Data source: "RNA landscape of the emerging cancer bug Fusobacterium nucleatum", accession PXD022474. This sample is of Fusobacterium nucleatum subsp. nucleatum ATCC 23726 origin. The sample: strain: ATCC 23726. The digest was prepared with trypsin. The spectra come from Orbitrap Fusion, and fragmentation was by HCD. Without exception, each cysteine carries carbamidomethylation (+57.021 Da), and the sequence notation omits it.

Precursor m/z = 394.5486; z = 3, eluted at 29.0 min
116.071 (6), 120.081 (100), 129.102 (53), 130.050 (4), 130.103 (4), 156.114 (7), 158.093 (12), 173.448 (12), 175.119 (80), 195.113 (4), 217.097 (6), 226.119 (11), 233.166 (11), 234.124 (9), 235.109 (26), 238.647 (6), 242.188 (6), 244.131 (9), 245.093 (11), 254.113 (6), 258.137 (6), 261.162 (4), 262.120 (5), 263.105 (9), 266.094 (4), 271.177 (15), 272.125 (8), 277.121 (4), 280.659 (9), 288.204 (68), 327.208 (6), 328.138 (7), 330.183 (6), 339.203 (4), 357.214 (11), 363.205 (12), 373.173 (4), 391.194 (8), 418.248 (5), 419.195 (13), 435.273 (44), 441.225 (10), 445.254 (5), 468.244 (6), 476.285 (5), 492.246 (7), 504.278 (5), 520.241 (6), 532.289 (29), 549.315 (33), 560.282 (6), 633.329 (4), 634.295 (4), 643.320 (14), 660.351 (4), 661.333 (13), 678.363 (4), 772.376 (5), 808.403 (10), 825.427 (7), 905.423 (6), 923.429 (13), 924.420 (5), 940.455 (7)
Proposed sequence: LKDFENFLR - very strong
Theoretical neutral mass: 1180.6241 Da; Precursor error: -0.1 ppm; Backbone bonds with an ion: 7 of 8; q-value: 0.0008; Protein: Putative phage tail component domain protein (HMPREF0397_1336, D5RDQ1); Location: 221-229; Organism: Fusobacterium nucleatum
Peak assignments:
120.081: imm. F
175.119: y(1)
288.204: y(2)
435.273: y(3)
549.315: y(4)
532.289: y(4)-NH3
235.109: int DF-CO
271.177: y(2)-NH3
923.429: y(7)-NH3
661.333: y(5)-NH3
158.093: y(1)-NH3
233.166: int FL-CO
357.214: b(3)
808.403: y(6)-NH3
244.131: b(4)-NH3(2+)
234.124: int NF-CO
263.105: int DF
940.455: y(7)
825.427: y(6)
520.241: int KDFE
242.188: b(2)
418.248: y(3)-NH3
504.278: b(4)
476.285: a(4)
262.120: int NF
678.363: y(5)
261.162: int FL
660.351: y(5)-H2O
633.329: b(5)
277.121: int FE
339.203: b(3)-H2O